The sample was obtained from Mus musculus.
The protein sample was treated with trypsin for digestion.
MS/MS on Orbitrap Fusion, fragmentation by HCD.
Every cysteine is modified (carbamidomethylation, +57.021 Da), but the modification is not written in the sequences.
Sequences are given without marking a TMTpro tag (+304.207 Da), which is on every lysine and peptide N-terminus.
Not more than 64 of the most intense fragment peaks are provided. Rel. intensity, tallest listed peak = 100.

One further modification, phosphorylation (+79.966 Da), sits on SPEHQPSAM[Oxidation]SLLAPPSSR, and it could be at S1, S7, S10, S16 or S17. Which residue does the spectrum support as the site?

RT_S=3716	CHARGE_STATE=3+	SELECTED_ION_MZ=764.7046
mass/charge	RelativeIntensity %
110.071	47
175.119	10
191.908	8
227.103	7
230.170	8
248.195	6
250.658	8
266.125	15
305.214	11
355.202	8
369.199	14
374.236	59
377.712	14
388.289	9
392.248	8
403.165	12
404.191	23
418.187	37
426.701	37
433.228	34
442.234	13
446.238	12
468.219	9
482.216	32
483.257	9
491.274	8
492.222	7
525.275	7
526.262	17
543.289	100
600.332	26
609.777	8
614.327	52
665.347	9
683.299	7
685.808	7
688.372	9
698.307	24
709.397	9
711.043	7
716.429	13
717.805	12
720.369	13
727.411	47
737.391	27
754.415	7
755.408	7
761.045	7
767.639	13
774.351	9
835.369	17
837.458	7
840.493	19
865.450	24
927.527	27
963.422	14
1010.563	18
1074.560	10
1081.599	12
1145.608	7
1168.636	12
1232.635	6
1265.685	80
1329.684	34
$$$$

The modification must be on S1, not on S7, to fit b(4)^2+ at 418.187, b(5)^2+ at 482.216 and y(13) at 1329.684. The evidence from b(4)^2+ at 418.187, b(5)^2+ at 482.216 and y(13) at 1329.684 fits S1 and not S10. With the modification on S1 there is a fit to y(5) at 543.289, y(6) at 614.327 and y(7) at 727.411; with it on S16 there is not. The site of modification is S1; the peptide is S[Phospho]PEHQPSAM[Oxidation]SLLAPPSSR.

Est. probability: 0.99
What each peak is: 543.289 y(5) | 1265.685 y(13)-CH4SO | 614.327 y(6) | 727.411 y(7) | 110.071 imm(H) | 418.187 b(4)^2+ | 433.228 b(5)-H3PO4^2+ | 1329.684 y(13) | 482.216 b(5)^2+ | 737.391 b(4)-H3PO4 | 927.527 y(9) | 600.332 b(3)-H3PO4 | 698.307 b(3) | 865.450 b(5)-H3PO4 | 840.493 y(8) | 1010.563 y(10)-CH4SO | 526.262 y(5)-NH3 | 835.369 b(4) | 266.125 int HQ | 963.422 b(5) | 369.199 b(4)-H3PO4^2+ | 720.369 y(14)-H2O^2+ | 1081.599 y(11)-CH4SO | 1168.636 y(12)-CH4SO | 717.805 b(10)-H2O^2+ | 403.165 int PSAM[Oxidation] | 446.238 y(4) | 305.214 intact tag | 175.119 y(1) | 1074.560 y(10) | 665.347 y(13)^2+ | 709.397 y(7)-H2O | 774.351 b(11)-H2O^2+ | 355.202 y(7)-H2O^2+ | 609.777 b(8)^2+ | 1145.608 y(11) | 525.275 y(5)-H2O | 492.222 int PEHQ | 683.299 b(9)^2+ | 227.103 int PE | 1232.635 y(12)